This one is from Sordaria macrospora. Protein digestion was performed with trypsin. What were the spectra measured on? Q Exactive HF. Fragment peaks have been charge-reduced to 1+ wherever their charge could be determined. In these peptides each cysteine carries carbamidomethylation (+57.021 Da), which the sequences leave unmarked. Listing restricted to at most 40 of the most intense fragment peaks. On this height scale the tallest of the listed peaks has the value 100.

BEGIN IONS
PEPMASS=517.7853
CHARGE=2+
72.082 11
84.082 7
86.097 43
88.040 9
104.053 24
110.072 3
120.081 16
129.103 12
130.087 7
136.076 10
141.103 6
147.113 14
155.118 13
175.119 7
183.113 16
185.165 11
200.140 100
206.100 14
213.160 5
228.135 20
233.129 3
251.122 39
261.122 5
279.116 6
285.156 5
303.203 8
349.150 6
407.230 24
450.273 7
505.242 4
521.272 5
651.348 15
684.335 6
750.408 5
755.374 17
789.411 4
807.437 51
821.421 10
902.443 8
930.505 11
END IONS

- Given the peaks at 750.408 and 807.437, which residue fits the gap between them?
  Observed difference: 57.029. Matching residue: glycine (G). Residue mass: 57.021.

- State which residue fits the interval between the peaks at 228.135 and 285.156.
  The two peaks differ by 57.021; this matches glycine (G), residue mass 57.021.

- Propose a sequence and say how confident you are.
  1. NIGVSNFGVK: 99%

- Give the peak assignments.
  147.113 -> y1, 303.203 -> y3, 450.273 -> y4, 651.348 -> y6, 750.408 -> y7, 807.437 -> y8, 228.135 -> b2, 285.156 -> b3, 129.103 -> y1-H2O, 130.087 -> y1-NH3, 200.140 -> a2, 349.150 -> internal SNF, 72.082 -> imm(V), 84.082 -> imm(K-NH3), 86.097 -> imm(L/I), 120.081 -> imm(F)

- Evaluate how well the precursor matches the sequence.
  Computed m/z 517.7851, giving +0.4 ppm error.